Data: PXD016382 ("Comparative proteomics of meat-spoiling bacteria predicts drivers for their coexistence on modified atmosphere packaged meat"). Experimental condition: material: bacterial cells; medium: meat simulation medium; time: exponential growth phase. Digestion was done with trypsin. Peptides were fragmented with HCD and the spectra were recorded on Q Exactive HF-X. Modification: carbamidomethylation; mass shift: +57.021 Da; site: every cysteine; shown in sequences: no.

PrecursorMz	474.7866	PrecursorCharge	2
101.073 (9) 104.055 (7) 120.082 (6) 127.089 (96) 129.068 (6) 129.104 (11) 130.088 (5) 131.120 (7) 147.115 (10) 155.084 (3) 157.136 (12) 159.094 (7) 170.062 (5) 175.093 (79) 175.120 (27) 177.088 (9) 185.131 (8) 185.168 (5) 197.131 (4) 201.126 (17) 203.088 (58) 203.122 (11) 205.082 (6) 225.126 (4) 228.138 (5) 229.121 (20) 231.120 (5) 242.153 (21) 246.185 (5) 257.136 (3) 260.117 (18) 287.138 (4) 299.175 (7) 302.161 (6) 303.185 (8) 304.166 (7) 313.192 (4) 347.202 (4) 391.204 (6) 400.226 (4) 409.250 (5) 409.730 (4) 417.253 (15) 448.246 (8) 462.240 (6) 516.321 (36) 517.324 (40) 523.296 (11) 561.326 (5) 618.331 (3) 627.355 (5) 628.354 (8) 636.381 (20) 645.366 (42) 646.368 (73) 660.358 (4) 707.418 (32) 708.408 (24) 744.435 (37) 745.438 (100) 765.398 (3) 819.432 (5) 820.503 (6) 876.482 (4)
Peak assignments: 101.073 = a2; 129.068 = b2; 129.104 = y1-H2O; 130.088 = y1-NH3; 147.115 = y1; 242.153 = b3; 246.185 = y2; 313.192 = b4; 409.250 = y3; 523.296 = y4; 636.381 = y5; 707.418 = y6; 820.503 = y7
Proposed sequence: GALAINYVK, 90%
Mods: none; Calculated monoisotopic mass: 947.5440 Da; Share of listed intensity explained: 14%; Bonds covered: 7 of 8; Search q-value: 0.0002
Looks chimeric with: AMVEVLER, 2+, precursor 473.76. Ions: 175.120 = y1; 203.088 = b2; 304.166 = y2; 417.253 = y3; 516.321 = y4; 645.366 = y5; 744.435 = y6